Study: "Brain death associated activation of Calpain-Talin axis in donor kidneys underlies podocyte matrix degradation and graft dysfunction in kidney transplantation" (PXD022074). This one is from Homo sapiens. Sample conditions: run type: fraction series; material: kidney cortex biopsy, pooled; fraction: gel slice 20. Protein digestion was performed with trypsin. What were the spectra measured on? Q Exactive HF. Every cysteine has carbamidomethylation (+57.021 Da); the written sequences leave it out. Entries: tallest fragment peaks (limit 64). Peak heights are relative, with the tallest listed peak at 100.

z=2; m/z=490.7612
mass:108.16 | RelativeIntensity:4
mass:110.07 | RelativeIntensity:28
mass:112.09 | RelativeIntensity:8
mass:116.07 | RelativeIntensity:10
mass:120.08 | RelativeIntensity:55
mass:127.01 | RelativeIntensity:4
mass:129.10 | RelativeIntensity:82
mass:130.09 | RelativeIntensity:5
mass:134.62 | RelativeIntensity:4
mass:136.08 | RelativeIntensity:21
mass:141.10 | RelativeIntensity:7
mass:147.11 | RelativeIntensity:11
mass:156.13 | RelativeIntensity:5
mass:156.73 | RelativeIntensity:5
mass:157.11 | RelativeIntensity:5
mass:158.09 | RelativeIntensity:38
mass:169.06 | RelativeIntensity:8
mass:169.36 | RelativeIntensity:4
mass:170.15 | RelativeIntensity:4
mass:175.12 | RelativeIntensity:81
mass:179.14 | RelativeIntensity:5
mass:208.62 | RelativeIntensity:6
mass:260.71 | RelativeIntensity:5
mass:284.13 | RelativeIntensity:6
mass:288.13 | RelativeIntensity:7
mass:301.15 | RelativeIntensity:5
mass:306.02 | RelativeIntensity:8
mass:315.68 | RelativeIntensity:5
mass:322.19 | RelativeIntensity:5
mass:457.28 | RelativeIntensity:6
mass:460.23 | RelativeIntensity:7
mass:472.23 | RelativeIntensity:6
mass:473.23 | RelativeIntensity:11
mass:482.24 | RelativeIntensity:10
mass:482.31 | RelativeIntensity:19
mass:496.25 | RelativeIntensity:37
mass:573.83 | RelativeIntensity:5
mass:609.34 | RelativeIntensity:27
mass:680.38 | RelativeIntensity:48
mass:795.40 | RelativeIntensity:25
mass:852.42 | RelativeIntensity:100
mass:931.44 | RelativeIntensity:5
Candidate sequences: {"KGDAISYAR": "confident, 99%"}
Modifications: none | Calculated mass: 979.5087 Da | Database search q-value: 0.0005 | Organism: Homo sapiens | Residues whose order the peaks leave open: S6-A8
Peak identities: 112.09 is R-NH3 immonium | 136.08 is Y immonium | 157.11 is y1-H2O | 158.09 is y1-NH3 | 175.12 is y1 | 284.13 is b3-NH3 | 301.15 is b3 | 482.24 is precursor-NH3(2+) | 496.25 is y4 | 609.34 is y5 | 680.38 is y6 | 795.40 is y7 | 852.42 is y8